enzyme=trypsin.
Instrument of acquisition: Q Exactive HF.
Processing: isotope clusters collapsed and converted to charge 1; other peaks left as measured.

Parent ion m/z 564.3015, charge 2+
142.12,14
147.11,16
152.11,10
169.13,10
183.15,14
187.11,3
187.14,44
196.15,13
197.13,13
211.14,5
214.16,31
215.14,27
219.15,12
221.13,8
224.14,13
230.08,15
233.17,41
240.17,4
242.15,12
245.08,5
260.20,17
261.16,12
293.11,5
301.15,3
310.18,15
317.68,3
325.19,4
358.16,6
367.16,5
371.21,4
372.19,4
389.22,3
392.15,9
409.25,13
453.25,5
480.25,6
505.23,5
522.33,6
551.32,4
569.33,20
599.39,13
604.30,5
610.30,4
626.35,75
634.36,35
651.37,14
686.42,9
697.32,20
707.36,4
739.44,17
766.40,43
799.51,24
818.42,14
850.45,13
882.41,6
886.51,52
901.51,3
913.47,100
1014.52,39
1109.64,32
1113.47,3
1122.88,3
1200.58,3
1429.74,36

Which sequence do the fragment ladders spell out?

Precursor: m/z 564.3015; charge: 2+; neutral mass: 1126.588 Da.

Reading from the C-terminal end, the y series starts at water plus a proton (19.018):
y1 147.11: +128.09 = K
y2 310.18: +163.07 = Y
y3 409.25: +99.07 = V
y4 522.33: +113.08 = L/I
y5 651.37: +129.04 = E
y6 766.40: +115.03 = D
y7 913.47: +147.07 = F
y8 1014.52: +101.05 = T
Delta (MH+ - last y): 113.08 = L/I

The sequence assigned to this spectrum is LTFDEIVYK, and its computed mass is 1126.591 Da. The steps do not tell L from I, so the letters chosen there are not shown by the ladders.

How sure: confident, 99%
Annotated peaks: 147.11: y1 | 187.14: a2 | 197.13: b2-H2O | 215.14: b2 | 310.18: y2 | 358.16: internal DEI | 392.15: internal FDE | 409.25: y3 | 505.23: internal FDEI | 522.33: y4 | 651.37: y5 | 766.40: y6 | 913.47: y7 | 1014.52: y8